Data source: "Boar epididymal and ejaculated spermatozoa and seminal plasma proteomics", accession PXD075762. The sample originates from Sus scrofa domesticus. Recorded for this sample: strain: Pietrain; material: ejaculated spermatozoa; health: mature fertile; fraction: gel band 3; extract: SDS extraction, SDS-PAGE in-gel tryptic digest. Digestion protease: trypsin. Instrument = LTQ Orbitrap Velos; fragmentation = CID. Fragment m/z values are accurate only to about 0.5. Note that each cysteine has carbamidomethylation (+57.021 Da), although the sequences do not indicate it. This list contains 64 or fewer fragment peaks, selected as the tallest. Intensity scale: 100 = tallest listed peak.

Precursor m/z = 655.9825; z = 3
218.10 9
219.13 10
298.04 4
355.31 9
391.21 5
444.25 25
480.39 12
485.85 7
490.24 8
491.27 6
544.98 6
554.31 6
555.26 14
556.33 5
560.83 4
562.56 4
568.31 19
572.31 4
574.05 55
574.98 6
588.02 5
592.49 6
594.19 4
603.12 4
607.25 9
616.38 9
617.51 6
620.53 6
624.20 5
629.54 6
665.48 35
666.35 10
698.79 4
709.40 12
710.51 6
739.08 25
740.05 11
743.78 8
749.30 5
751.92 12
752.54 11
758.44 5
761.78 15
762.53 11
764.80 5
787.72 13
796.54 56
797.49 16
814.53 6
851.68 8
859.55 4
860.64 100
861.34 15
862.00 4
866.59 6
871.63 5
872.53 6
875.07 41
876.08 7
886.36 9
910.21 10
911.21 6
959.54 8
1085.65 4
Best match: FVKDFPGSESYHQPEAK (99%)
Modified residues: none
Molecular formula: C90H128N22O28
Monoisotopic mass: 1964.9268 Da
Precursor error: -0.6 ppm
Bonds covered: 12 of 16
Protein match: Septin 4 (SEPTIN4, A0A5G2QVH7)
Organism: Sus scrofa
Observed mass: 1964.926 Da
Residues whose order the peaks leave open: P6-S8, P14-E15, A16-K17
Fragment ions: y15++ (860.64) | y14++ (796.54) | y15+++ (574.05) | b15++ (875.07) | y12++ (665.48) | y13++ (739.08) | y4 (444.25) | b13++ (761.78) | y5-NH3 (555.26) | y6 (709.40) | y8++ (480.39) | a2 (219.13) | y16++ (910.21) | y2 (218.10) | y16+++ or b16+++ (607.25) | y6++ (355.31) | b4 (490.24) | y8 (959.54) | y7 (872.53) | y5-H2O (554.31) | y6 M+1 (710.51) | y9++ (544.98) | b11++ (629.54) | y5-NH3 M+1 (556.33) | y5 (572.31)